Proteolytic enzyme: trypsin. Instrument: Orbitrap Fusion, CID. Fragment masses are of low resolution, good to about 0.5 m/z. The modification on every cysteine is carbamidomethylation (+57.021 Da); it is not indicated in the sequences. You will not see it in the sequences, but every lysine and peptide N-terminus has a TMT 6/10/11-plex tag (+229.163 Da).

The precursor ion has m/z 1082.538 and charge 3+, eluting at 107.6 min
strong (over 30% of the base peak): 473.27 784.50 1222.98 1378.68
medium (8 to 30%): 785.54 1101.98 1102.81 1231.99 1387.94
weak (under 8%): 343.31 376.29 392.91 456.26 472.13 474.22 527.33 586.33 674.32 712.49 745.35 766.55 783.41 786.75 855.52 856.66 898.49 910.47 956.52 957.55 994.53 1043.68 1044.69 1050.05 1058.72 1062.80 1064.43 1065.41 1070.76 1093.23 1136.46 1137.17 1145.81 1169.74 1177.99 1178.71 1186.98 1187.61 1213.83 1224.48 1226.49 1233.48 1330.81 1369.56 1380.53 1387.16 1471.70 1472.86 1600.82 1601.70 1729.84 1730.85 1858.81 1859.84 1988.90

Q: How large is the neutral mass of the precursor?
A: From (m/z − 1.00728) × 3 we get 3244.592 Da.

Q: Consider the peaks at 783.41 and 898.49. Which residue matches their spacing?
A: Gap 115.08: aspartate (D), residue mass 115.03.

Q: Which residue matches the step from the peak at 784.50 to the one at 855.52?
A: Gap of 71.02 observed, consistent with residue mass 71.04 for alanine (A).

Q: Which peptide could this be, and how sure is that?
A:
1. ILAGQADGEEEEEEEEQSSTAPTLPK, probability 99%

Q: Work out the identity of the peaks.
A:
* 473.27 = y2
* 586.33 = y3
* 784.50 = y5
* 855.52 = y6
* 956.52 = y7
* 1387.94 = y11
* 527.33 = b3
* 783.41 = b6
* 898.49 = b7
* 1471.70 = b12
* 1858.81 = b15
* 1058.72 = b17^2+
* 1101.98 = b18^2+
* 1093.23 = b18-18^2+
* 1136.46 = b19-18^2+
* 1186.98 = b20-18^2+
* 1222.98 = b21-18^2+ or y20-18^2+
* 1231.99 = y20^2+ or b21^2+
* 474.22 = y2 isotope
* 785.54 = y5 isotope
* 856.66 = y6 isotope
* 957.55 = y7 isotope
* 1472.86 = b12 isotope
* 1859.84 = b15 isotope

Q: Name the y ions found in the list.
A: y2, y3, y5, y6, y7 and y11.

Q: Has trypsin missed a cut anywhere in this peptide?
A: Zero.

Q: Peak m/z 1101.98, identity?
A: You are looking at b18^2+ at m/z 1101.98, which corresponds to the first 18 residues (ILAGQADGEEEEEEEEQS), charge 2+.